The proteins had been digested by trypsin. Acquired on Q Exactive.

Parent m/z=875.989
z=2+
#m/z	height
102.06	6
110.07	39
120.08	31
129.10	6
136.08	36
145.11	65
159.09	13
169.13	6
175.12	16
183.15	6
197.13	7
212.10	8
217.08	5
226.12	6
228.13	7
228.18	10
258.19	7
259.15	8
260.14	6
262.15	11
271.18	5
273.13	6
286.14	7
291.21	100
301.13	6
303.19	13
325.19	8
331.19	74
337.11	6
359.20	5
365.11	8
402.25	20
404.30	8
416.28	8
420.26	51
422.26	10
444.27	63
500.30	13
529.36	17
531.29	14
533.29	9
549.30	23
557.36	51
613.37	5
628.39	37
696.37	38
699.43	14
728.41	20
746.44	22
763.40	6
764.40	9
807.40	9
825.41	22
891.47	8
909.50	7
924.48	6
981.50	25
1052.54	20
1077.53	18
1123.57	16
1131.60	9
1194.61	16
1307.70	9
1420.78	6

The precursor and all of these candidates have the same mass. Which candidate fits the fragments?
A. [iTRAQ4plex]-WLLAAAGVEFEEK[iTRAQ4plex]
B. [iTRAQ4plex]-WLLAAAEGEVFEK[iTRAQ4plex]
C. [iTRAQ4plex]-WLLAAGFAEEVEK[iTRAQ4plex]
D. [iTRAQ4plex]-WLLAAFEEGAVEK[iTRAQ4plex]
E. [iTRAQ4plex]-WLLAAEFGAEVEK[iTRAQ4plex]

A, namely [iTRAQ4plex]-WLLAAAGVEFEEK[iTRAQ4plex]. The number of matched b and y ions is 17 for A, 13 for B, 12 for C, 12 for D and 12 for E.

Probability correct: 90%
Peaks accounted for: y1 291.21, b1 331.19, cleaved tag 145.11, b2 444.27, y2 420.26, b3 557.36, y4 696.37, b4 628.39, immonium F 120.08, y7 981.50, y3 549.30, y5 825.41, y8 1052.54, y2-H2O 402.25, a3 529.36, y9 1123.57, y10 1194.61, y3-H2O 531.29, b5 699.43, immonium W 159.09, a1 303.19, y5-H2O 807.40, y11 1307.70, a2 416.28, int(GVE) 286.14, int(AGV) 228.13, immonium E 102.06, y12 1420.78, y6 924.48